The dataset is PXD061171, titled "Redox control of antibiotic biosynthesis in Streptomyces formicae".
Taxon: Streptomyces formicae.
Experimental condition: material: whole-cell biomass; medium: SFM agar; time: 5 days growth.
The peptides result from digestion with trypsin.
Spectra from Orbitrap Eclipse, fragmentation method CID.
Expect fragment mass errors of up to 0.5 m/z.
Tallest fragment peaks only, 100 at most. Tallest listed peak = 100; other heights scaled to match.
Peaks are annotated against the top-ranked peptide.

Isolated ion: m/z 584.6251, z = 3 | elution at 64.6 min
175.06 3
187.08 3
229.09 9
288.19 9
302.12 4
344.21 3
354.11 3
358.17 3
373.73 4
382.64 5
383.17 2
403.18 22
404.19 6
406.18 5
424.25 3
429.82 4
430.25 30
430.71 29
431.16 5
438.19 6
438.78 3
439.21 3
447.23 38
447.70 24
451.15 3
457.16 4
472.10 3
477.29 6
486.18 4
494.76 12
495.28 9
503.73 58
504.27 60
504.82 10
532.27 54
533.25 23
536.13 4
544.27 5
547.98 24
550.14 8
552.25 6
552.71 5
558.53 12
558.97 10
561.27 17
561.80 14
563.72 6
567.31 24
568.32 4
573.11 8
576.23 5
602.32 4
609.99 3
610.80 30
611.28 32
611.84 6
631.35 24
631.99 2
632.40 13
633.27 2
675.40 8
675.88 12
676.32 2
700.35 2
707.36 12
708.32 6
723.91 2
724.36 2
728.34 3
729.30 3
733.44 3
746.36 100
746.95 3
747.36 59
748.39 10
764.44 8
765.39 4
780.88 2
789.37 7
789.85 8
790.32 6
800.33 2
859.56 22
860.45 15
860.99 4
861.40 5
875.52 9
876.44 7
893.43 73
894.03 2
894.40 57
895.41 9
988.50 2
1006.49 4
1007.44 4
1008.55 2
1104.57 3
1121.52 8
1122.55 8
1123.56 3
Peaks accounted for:
  175.06 y1 +R
  288.19 y2 +L
  403.18 y3 +D
  532.27 y4 +E
  631.35 y5 +V
  746.36 y6 +D
  373.73 y6 2+
  859.56 y7 +I
  430.25 y7 2+
  406.18 b1 +[TMTpro]-T
  477.29 b2 +A
  707.36 b4 +DD
  764.44 b5 +G
  893.43 b6 +E
  447.23 b6 2+
  1006.49 b7 +I
  503.73 b7 2+
  1121.52 b8 +D
  561.27 b8 2+
  611.28 b9 2+ +V
  675.40 b10 2+ +E
  789.85 b12 2+ +DL
  494.76 y8 2+ or b7-H2O 2+
  404.19 y3 M+1
  533.25 y4 M+1
  708.32 b4 M+1
  765.39 b5 M+1
  860.45 y7 M+1
First choice: [TMTpro]-TADDGEIDVEDLR (near certain)
PTMs: a TMTpro tag on the N-terminus
Molecular formula: C66[13C]7H119N17[15N]2O30
Theoretical neutral mass: 1750.8546 Da
Error: -0.6 ppm
Intensity explained: 49%